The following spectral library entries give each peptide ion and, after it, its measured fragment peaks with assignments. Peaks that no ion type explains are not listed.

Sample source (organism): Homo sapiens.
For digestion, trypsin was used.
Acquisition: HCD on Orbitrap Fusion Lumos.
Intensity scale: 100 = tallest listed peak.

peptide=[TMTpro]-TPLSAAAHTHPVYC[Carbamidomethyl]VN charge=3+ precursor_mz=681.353
m=110.071;h=21 imm(H), m=136.076;h=14 imm(Y), m=232.111;h=29 internal C[Carbamidomethyl]V-CO, m=232.129;h=18 y2, m=260.106;h=16 internal C[Carbamidomethyl]V, m=324.101;h=24 internal YC[Carbamidomethyl], m=406.262;h=54 b1, m=527.304;h=20 b8^2
m=568.823;h=34 b9-H2O^2, m=577.828;h=44 b9^2, m=616.399;h=19 b3, m=637.352;h=38 b10-H2O^2, m=646.357;h=100 b10^2, m=685.421;h=20 b4-H2O, m=694.884;h=15 b11^2, m=703.431;h=14 b4
m=744.418;h=36 b12^2, m=744.920;h=43 b12^2 13C, m=825.950;h=26 b13^2, m=826.451;h=36 b13^2 13C, m=845.505;h=17 b6, m=916.542;h=35 b7
Chance of being right: 0.99

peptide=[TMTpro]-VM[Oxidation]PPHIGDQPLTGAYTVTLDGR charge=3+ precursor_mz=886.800
m=110.071;h=11 imm(H), m=232.140;h=77 y2, m=376.288;h=18 a1, m=404.283;h=27 b1, m=441.745;h=65 b5^2, m=487.320;h=31 b2-CH4SO, m=498.287;h=14 b6^2, m=551.318;h=43 b2
m=561.300;h=14 y5, m=584.311;h=62 b8^2, m=648.341;h=49 b9^2, m=761.414;h=14 y7, m=881.130;h=13 precursor-NH3^3, m=882.479;h=11 b5, m=924.478;h=23 y8, m=1052.536;h=53 y10
m=1153.583;h=50 y11, m=1266.665;h=18 y12, m=1363.720;h=100 y13, m=1474.754;h=21 y14-NH3, m=1475.754;h=21 y14-NH3 13C, m=1491.777;h=30 y14, m=1663.826;h=49 y16, m=1664.828;h=60 y16 13C
m=1776.914;h=12 y17, m=1777.913;h=22 y17 13C
Chance of being right: 0.99

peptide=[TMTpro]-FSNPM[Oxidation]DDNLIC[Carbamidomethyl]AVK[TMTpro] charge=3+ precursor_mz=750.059
m=232.075;h=8 internal C[Carbamidomethyl]A, m=305.214;h=9 whole tag, m=360.122;h=9 internal PM[Oxidation]D, m=451.320;h=89 y1, m=452.283;h=10 b1, m=475.150;h=11 internal PM[Oxidation]DD, m=539.315;h=11 b2, m=550.389;h=53 y2
m=589.192;h=16 internal PM[Oxidation]DDN, m=621.426;h=32 y3, m=625.363;h=8 a3, m=653.358;h=100 b3, m=781.456;h=77 y4, m=894.540;h=27 y5, m=897.446;h=14 b5, m=1012.473;h=8 b6
m=1127.498;h=13 b7, m=1241.542;h=17 b8, m=1354.624;h=10 b9
Chance of being right: 0.95